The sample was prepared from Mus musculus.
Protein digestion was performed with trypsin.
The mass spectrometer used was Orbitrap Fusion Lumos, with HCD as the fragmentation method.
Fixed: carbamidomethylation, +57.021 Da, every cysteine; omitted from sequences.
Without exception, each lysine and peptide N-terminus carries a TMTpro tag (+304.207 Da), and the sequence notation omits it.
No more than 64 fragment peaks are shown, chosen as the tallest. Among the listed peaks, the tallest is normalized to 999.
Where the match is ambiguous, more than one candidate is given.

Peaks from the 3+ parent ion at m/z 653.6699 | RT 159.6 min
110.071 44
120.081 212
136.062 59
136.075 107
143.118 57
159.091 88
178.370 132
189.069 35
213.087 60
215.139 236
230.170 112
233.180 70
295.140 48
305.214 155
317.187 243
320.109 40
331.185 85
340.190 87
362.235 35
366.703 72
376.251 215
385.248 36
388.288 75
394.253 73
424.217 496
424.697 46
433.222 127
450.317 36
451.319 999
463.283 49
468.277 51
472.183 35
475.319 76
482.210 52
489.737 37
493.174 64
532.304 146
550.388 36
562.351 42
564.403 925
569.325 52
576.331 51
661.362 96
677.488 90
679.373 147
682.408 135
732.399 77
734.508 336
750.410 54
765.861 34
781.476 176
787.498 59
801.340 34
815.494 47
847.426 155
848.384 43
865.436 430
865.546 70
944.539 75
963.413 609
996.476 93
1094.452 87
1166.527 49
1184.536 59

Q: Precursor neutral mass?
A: Applying (m/z − 1.00728) × 3 yields 1957.988 Da.

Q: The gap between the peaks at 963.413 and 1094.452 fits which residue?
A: Gap 131.039: methionine (M), residue mass 131.040.

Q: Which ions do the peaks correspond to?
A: 451.319 (y1), 564.403 (y2), 677.488 (y3), 734.508 (y4), 865.546 (y5), 376.251 (b1), 463.283 (b2), 848.384 (b5), 963.413 (b6), 1094.452 (b7), 532.304 (b3-H3PO4), 679.373 (b4-H3PO4), 750.410 (b5-H3PO4), 865.436 (b6-H3PO4), 996.476 (b7-H3PO4), 1184.536 (b9-H3PO4), 189.069 (MG internal), 320.109 (MMG internal), 120.081 (imm(F)), 305.214 (whole tag)

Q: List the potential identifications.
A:
#1 ASS[Phospho]FADMMGILK	very strong

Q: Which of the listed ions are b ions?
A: b1, b2, b5, b6 and b7.

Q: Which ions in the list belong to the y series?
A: y1, y2, y3, y4 and y5.

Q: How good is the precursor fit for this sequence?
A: Using the theoretical m/z of 653.6707, one obtains an error of -1.3 ppm.

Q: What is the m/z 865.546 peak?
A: That's y5 at m/z 865.546, in other words the last 5 residues (MGILK), charge 1+.